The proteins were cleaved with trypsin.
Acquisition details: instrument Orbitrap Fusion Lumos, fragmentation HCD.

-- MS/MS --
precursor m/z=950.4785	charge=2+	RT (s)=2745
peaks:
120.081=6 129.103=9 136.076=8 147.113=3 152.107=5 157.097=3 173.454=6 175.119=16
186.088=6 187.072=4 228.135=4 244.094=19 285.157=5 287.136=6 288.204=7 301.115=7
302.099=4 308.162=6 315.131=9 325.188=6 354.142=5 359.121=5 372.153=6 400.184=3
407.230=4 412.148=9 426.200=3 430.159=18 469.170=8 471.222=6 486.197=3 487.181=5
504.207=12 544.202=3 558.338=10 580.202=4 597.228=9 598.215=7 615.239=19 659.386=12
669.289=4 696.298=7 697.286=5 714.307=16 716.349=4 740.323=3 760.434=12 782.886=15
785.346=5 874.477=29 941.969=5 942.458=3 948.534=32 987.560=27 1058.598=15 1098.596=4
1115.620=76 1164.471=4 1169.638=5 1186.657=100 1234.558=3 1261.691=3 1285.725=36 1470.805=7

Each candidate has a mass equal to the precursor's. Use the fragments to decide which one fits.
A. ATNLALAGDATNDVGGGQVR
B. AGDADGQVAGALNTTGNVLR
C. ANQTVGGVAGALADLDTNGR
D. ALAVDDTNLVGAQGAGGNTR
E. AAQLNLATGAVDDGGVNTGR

Answer: B, AGDADGQVAGALNTTGNVLR. b and y ions with a match: 2 for A, 19 for B, 2 for C, 1 for D and 1 for E.

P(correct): 99%
Labelled peaks:
y1+ 175.119
internal GQ 186.088
internal DA 187.072
internal QV 228.135
b3+ 244.094
internal GQV 285.157
a4+ 287.136
y2+ 288.204
internal DGQ 301.115
internal DAD 302.099
b4+ 315.131
internal GDAD 359.121
internal ADGQ 372.153
internal DGQV 400.184
b5-H2O+ 412.148
b5+ 430.159
b6-H2O+ 469.170
b6+ 487.181
y5+ 558.338
b7-H2O+ 597.228
b7-NH3+ 598.215
b7+ 615.239
y6+ 659.386
b8-H2O+ 696.298
b8-NH3+ 697.286
b8+ 714.307
y7+ 760.434
b9+ 785.346
y8+ 874.477
precursor-NH3++ 941.969
y9+ 987.560
y10+ 1058.598
y11-NH3+ 1098.596
y11+ 1115.620
y12-NH3+ 1169.638
y12+ 1186.657
y13+ 1285.725
y15+ 1470.805